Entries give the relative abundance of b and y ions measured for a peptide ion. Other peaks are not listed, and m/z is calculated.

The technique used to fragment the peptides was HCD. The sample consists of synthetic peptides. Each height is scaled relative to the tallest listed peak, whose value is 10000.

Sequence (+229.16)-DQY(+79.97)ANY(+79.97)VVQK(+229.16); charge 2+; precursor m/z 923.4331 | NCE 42
345.197;10000 (b_1)
376.276;7500 (y_1)
473.256;5698 (b_2)
504.334;5098 (y_2)
603.403;4099 (y_3)
702.471;1400 (y_4)
716.285;2700 (b_3)
787.323;1400 (b_4)
901.365;3301 (b_5)
945.501;400 (y_5)
1130.581;500 (y_7)
1144.395;1000 (b_6)
1243.464;600 (b_7)

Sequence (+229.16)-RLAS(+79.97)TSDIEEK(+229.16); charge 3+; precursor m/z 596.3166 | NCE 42
193.639;2500 (b_1++)
250.181;800 (b_2++)
285.700;2000 (b_3++)
376.276;10000 (y_1)
386.271;1500 (b_1)
499.355;400 (b_2)
505.318;7998 (y_2)
520.752;1000 (b_7++)
570.393;500 (b_3)
634.361;8799 (y_3)
747.445;3799 (y_4)
862.472;1100 (y_5)
949.504;400 (y_6)

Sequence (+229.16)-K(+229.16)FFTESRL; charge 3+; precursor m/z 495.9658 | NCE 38
132.102;700 (y_1)
288.203;200 (y_2)
294.218;2500 (b_1++)
367.752;1801 (b_2++)
375.235;5400 (y_3)
441.286;2700 (b_3++)
491.810;3201 (b_4++)
504.278;500 (y_4)
556.331;10000 (b_5++)
587.428;300 (b_1)
599.847;2900 (b_6++)
605.325;1300 (y_5)
752.394;900 (y_6)
899.462;1500 (y_7)

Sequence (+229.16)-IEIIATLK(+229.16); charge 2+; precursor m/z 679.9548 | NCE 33
343.254;6665 (b_1)
376.276;6665 (y_1)
472.297;10000 (b_2)
489.360;3333 (y_2)
585.381;6665 (b_3)
590.407;3333 (y_3)
661.445;8335 (y_4)
698.465;5000 (b_4)
769.502;5000 (b_5)
774.529;8335 (y_5)
870.550;1666 (b_6)
887.613;3333 (y_6)
1016.655;6665 (y_7)

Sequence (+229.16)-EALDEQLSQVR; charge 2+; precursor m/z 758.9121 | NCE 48
175.119;7900 (y_1)
274.187;1400 (y_2)
359.213;9600 (b_1)
430.250;7002 (b_2)
489.278;900 (y_4)
543.334;3401 (b_3)
602.362;400 (y_5)
658.361;10000 (b_4)
730.421;700 (y_6)
787.404;2700 (b_5)
859.463;1400 (y_7)
915.462;1500 (b_6)
1158.611;300 (y_10)

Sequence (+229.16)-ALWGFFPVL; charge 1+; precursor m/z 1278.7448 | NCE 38
231.170;400 (y_2)
301.207;8999 (b_1)
328.223;900 (y_3)
414.291;8901 (b_2)
475.292;300 (y_4)
600.371;3999 (b_3)
657.392;10000 (b_4)
804.461;4299 (b_5)
951.529;1100 (b_6)